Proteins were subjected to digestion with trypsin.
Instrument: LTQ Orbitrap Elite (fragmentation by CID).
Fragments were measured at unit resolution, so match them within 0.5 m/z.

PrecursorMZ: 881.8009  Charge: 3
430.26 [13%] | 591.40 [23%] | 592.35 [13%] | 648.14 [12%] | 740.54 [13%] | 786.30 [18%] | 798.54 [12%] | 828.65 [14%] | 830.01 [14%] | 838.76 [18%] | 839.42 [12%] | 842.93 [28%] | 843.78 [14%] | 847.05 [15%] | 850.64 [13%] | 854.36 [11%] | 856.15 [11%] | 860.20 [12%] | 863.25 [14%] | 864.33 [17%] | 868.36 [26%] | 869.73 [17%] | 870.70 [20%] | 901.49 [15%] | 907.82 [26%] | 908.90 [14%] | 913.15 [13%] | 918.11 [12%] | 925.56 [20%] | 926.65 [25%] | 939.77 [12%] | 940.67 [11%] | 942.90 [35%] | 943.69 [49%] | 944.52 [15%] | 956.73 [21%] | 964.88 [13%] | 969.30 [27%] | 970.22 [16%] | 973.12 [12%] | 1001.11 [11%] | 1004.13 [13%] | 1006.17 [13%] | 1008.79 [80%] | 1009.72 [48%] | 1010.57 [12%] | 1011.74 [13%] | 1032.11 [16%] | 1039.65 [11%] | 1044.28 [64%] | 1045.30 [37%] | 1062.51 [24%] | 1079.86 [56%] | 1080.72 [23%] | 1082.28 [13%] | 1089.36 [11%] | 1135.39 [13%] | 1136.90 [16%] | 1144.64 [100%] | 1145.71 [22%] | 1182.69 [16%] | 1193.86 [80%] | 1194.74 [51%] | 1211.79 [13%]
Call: EKVEAAMAELNYIPNRVAQQLAGK (99%)
Mods: none; Error: -1.6 ppm; Cleavages seen: 8 of 23; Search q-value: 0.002; Order taken from the database: E1-K2, V3-E4, L10-Y12, I13-K24
Peak annotations:
1008.79  y18++
1193.86  y22++
1044.28  y19++
1079.86  y20++
942.90  y17++
842.93  y15++
907.82  y16++
648.14  y12++